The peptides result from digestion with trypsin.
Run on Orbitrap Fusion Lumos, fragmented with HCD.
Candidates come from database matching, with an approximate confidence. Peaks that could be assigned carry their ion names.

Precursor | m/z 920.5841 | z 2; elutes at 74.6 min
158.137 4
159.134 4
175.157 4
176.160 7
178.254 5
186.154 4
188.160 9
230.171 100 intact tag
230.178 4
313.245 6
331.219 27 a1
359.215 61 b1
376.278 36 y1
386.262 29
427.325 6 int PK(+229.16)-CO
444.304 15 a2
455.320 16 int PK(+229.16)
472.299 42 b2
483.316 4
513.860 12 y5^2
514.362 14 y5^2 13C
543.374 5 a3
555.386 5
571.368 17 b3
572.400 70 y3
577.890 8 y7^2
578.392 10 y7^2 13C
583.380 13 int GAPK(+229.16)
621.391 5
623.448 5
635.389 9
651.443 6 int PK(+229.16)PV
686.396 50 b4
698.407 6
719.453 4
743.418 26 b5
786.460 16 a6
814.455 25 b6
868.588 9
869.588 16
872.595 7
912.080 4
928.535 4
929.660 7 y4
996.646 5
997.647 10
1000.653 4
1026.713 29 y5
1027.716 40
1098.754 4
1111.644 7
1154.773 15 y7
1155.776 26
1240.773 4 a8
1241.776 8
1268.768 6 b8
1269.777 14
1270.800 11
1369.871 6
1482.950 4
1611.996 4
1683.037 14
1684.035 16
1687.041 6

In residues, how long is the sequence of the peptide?
It has 11 residues.

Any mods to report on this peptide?
Yes, it is modified: a TMT 6/10/11-plex tag on the N-terminus, a TMT 6/10/11-plex tag on K8 and a TMT 6/10/11-plex tag on K11.

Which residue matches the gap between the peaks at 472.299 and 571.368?
The gap equals 99.069 and corresponds to valine (V), which has a residue mass of 99.068.

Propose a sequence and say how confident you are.
1) (+229.16)-ELVDGAPK(+229.16)PVK(+229.16) 0.99

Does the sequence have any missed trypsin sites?
None.

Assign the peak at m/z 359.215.
At m/z 359.215 the ion is b1, which denotes the first residue (E), charge 1+.

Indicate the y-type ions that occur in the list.
y1, y3, y4, y5 and y7.

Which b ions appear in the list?
b1, b2, b3, b4, b5, b6 and b8.